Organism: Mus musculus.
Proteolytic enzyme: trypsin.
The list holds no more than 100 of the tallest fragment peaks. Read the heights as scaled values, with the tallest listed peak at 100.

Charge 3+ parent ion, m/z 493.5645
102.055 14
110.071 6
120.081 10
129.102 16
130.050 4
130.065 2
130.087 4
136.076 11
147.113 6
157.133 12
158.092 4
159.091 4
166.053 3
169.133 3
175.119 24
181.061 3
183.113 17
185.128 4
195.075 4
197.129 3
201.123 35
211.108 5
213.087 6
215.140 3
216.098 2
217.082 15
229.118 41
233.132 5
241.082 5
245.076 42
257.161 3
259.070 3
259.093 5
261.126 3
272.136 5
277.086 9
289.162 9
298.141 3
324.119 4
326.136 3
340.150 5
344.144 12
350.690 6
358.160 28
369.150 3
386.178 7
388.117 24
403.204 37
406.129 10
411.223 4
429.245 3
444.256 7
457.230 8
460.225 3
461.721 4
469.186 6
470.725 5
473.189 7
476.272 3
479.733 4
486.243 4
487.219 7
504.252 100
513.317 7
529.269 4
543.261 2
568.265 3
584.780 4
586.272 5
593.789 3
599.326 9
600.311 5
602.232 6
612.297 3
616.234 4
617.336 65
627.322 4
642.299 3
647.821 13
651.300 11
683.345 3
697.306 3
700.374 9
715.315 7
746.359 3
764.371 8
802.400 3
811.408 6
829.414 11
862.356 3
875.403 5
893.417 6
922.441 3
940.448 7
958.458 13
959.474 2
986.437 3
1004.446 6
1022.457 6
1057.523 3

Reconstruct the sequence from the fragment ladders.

In neutral form, the 3+ precursor at m/z 493.5645 has a mass of 1477.672 Da.

Take water plus a proton (19.018) as the start and read the y series from the C-terminus:
y1 175.119: +156.101 = R
y2 289.162: +114.043 = N
y3 403.204: +114.042 = N
y4 504.252: +101.048 = T
y5 617.336: +113.084 = L/I
y6 764.371: +147.035 = M(+15.99)
y7 893.417: +129.046 = E
y8 1022.457: +129.040 = E
MH+ - last y ion: 456.22 = residues not identified by this step

b ladder as read from the N-terminus, with a proton (1.007) as the base:
b2 229.118: +228.111 = a mass that would fit D + L/I, or E + V, or M + P
b3 358.160: +129.042 = E
b4 457.230: +99.070 = V
b5 586.272: +129.042 = E
b6 715.315: +129.043 = E
b7 862.356: +147.041 = M(+15.99)

Partial sequence: <gap 228.111>EVEEM(ox)LTNNR. L = Leu or Ile.

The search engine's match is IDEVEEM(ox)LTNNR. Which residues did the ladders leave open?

ID accounts for the 228.111 gap (calc. 228.111).
Its calculated mass is 1477.672 Da, and the precursor gives 1477.672.

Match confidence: near certain
Marked peaks:
mz,ion
102.055,immonium E
158.092,y1-NH3
175.119,y1
197.129,int LT-H2O
201.123,a2
211.108,b2-H2O
215.140,int LT
216.098,int TN
217.082,int DE-CO
229.118,b2
233.132,int M(ox)L-CO
241.082,int EE-H2O
245.076,int DE
259.093,int EE
261.126,int M(ox)L
272.136,y2-NH3
277.086,int EM(ox)
289.162,y2
326.136,int DEV-H2O
340.150,b3-H2O
344.144,int DEV
358.160,b3
386.178,y3-NH3
388.117,int EEM(ox)-H2O
403.204,y3
406.129,int EEM(ox)
457.230,b4
473.189,int DEVE
486.243,y4-H2O
504.252,y4
568.265,b5-H2O
586.272,b5
599.326,y5-H2O
600.311,y5-NH3
617.336,y5
697.306,b6-H2O
700.374,y6-CH4SO
715.315,b6
746.359,y6-H2O
764.371,y6
829.414,y7-CH4SO
862.356,b7
875.403,y7-H2O
893.417,y7
958.458,y8-CH4SO
1004.446,y8-H2O
1022.457,y8
1057.523,y9-CH4SO